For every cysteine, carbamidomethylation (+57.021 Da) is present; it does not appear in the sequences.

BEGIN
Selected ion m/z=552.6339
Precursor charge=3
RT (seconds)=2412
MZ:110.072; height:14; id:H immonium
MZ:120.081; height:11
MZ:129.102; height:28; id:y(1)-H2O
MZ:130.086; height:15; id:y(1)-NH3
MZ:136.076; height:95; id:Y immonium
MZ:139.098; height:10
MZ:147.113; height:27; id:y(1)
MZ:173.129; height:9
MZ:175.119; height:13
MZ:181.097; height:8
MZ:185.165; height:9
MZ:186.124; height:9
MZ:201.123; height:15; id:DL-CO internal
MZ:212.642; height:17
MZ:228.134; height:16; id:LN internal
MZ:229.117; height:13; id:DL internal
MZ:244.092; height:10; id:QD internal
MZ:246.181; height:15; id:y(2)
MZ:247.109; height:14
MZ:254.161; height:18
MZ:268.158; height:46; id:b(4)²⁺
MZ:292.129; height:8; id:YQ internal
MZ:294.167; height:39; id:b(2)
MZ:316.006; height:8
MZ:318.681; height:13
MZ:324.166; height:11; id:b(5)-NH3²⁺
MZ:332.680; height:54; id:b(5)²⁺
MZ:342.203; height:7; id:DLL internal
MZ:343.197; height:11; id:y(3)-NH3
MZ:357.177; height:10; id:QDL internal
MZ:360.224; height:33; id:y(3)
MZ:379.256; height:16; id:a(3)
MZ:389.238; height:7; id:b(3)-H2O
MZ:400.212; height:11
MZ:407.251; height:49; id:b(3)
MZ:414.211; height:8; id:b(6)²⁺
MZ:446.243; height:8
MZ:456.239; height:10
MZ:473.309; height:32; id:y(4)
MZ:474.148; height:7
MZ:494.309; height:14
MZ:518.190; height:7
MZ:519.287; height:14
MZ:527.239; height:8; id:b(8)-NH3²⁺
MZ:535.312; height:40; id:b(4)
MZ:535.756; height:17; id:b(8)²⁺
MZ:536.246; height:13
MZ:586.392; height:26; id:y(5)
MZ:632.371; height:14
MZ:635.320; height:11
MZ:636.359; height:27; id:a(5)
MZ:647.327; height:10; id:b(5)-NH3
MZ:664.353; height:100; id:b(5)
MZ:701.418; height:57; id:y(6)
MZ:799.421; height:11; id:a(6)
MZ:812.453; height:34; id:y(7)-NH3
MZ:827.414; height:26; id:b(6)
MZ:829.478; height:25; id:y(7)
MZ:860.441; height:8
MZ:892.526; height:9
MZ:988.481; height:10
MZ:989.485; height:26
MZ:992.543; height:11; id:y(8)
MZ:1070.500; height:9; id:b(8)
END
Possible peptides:
- RHLQEYQDLLNVK [99%]
Theoretical neutral mass: 1654.8791 Da
Error: +0.5 ppm
Bond coverage: 11 of 12
Residues the ladder does not order: R1-H2

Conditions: In terms of species, the sample is from Homo sapiens. Method used for fragmentation: HCD.